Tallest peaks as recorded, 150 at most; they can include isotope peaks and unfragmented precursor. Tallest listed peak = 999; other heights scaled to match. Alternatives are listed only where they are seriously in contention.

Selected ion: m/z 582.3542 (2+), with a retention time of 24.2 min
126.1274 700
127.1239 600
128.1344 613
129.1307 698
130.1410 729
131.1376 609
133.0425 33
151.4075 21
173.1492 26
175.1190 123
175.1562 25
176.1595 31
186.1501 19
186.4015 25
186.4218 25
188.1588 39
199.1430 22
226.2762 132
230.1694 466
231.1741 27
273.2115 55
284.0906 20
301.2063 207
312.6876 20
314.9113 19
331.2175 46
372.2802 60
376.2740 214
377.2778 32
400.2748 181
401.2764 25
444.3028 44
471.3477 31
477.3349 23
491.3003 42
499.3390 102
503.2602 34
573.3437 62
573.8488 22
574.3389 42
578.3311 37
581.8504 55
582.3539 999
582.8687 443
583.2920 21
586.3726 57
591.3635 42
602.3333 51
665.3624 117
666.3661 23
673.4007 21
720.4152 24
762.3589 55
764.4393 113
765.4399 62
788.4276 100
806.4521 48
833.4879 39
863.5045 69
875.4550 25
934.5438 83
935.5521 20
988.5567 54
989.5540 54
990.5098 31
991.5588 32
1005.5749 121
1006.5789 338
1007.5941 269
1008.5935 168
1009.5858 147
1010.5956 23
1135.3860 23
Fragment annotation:
  376.2740 y1 +K(+229.16)
  491.3003 y2 +D
  578.3311 y3 +S
  665.3624 y4 +S
  764.4393 y5 +V
  863.5045 y6 +V
  301.2063 b1 +(+229.16)-A
  400.2748 b2 +V
  499.3390 b3 +V
  586.3726 b4 +S
  673.4007 b5 +S
  788.4276 b6 +D
  273.2115 a1
  372.2802 a2
  471.3477 a3
  573.3437 parent-H2O(2+)
  582.3539 parent(2+)
  230.1694 intact tag
  126.1274 reporter
  127.1239 reporter
  128.1344 reporter
  129.1307 reporter
  130.1410 reporter
  131.1376 reporter
  231.1741 intact tag 13C
  377.2778 y1 13C
  401.2764 b2 13C
  573.8488 parent-H2O(2+) 13C
  666.3661 y4 13C
  765.4399 y5 13C
Suggested sequence: (+229.16)-AVVSSDK(+229.16) (confidence 0.99)
Calculated monoisotopic mass: 1162.6963 Da | Mass error: -2.1 ppm | Bond coverage: 6 of 6 | Protein: Peptidylprolyl isomerase domain and WD repeat-containing protein 1 (PPWD1, Q96BP3) | Protein positions: 237-243 | Protein's organism: Homo sapiens | Precursor neutral mass: 1162.694 Da

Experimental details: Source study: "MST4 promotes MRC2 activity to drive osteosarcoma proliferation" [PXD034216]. Sample origin: Homo sapiens. Experimental condition: strain: SaOS-2; material: osteosarcoma cells; tmt mix: MST4 overexpression and empty vector control, three replicates each. Digestion protease: trypsin. Fragmentation by HCD; spectra measured on Orbitrap Fusion.